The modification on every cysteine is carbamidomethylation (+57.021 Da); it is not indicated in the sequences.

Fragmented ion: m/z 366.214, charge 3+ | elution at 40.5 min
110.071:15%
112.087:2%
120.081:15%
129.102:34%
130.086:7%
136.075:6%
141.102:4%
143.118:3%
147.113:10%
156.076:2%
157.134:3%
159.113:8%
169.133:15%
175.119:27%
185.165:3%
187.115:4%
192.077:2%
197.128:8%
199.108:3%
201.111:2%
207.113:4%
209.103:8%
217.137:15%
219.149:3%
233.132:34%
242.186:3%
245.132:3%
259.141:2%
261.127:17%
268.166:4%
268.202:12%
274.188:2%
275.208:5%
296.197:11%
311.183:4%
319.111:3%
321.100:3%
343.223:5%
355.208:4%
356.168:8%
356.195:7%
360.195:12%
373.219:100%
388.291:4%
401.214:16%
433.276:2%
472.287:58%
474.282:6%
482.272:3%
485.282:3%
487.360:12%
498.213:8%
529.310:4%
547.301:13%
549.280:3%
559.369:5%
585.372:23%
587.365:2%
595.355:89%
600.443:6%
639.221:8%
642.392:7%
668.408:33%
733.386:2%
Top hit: AHFVIKPER
Probability correct: 75%
Other candidates: something unlisted 25%
Peak labels: y1 (175.119), y3 (401.214), imm F (120.081), imm H (110.071), b3 (356.168), b2 (209.103), y5 (642.392), y4 (529.310), imm R-NH3 (112.087), y3++ (201.111)

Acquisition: Proteolysis was carried out with trypsin. The data come from Orbitrap Exploris 480.